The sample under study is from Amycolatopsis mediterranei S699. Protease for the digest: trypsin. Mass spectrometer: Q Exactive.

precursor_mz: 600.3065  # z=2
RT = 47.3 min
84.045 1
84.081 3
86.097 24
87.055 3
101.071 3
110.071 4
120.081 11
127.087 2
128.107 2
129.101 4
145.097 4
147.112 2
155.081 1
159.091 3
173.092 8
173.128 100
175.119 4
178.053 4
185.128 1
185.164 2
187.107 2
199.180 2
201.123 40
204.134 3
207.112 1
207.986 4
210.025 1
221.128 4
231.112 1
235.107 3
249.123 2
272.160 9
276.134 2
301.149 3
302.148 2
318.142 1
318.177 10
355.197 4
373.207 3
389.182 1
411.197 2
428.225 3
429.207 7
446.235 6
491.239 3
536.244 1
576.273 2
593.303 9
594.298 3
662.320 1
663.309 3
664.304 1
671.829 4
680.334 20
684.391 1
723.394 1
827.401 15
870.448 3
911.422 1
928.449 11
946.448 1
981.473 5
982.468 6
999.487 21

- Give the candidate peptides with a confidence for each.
  SIATFSFQNGK [firm]

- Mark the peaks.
  147.112 y(1)+, 204.134 y(2)+, 318.177 y(3)+, 446.235 y(4)+, 593.303 y(5)+, 680.334 y(6)+, 827.401 y(7)+, 928.449 y(8)+, 999.487 y(9)+, 201.123 b(2)+, 272.160 b(3)+, 373.207 b(4)+, 129.101 y(1)-H2O+, 187.107 y(2)-NH3+, 301.149 y(3)-NH3+, 428.225 y(4)-H2O+, 429.207 y(4)-NH3+, 576.273 y(5)-NH3+, 662.320 y(6)-H2O+, 663.309 y(6)-NH3+, 911.422 y(8)-NH3+, 981.473 y(9)-H2O+, 982.468 y(9)-NH3+, 491.239 y(9)-H2O++, 355.197 b(4)-H2O+, 173.128 a(2)+, 145.097 int. AT-CO, 155.081 int. AT-H2O, 173.092 int. AT, 185.128 int. IA, 207.112 int. FS-CO, 221.128 int. TF-CO, 231.112 int. TF-H2O, 235.107 int. FS, 249.123 int. TF, 276.134 int. FQ, 84.045 Q-NH3 immonium, 84.081 K-NH3 immonium, 86.097 L/I immonium, 87.055 N immonium, 101.071 Q immonium, 120.081 F immonium

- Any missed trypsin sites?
  No missed cleavages.

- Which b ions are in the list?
  b2, b3 and b4.

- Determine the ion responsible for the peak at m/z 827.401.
  m/z 827.401 is identified as y(7)+, representing the last 7 residues (FSFQNGK), charge 1+.